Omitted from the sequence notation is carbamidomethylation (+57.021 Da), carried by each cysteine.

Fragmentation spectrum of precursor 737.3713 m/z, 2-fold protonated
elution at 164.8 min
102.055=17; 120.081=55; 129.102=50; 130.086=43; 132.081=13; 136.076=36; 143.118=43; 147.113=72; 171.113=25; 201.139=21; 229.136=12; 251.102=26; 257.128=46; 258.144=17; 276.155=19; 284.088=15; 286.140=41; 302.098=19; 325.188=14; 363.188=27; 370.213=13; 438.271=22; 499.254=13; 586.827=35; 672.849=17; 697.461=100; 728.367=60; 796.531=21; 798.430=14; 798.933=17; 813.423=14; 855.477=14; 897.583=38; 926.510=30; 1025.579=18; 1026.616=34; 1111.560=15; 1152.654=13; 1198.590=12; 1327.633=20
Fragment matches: [(147.113, "y(1) +K"), (276.155, "y(2) +E"), (363.188, "y(3) +S"), (813.423, "y(6) +RFF"), (926.510, "y(7) +L"), (1025.579, "y(8) +V"), (586.827, "y(9)++ +F"), (672.849, "y(11)++ +GD"), (302.098, "b(3) +EGD"), (1111.560, "b(9)"), (1198.590, "b(10) +S"), (1327.633, "b(11) +E"), (129.102, "y(1)-H2O"), (130.086, "y(1)-NH3"), (258.144, "y(2)-H2O"), (284.088, "b(3)-H2O"), (102.055, "a(1)"), (728.367, "precursor-H2O++"), (120.081, "Imm-F")]
Plausible peptides:
1. EGDFVLRFFSEK: firm
Molecular formula: C69H100N16O20
Error: -1.3 ppm
Matched intensity: 49%
Cleavages seen: 8 of 11
Observed mass: 1472.728 Da
Order not shown by the fragments: G2-D3, R7-F9

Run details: Material from Homo sapiens was analysed. Digestion was done with trypsin. Fragmentation was carried out by HCD.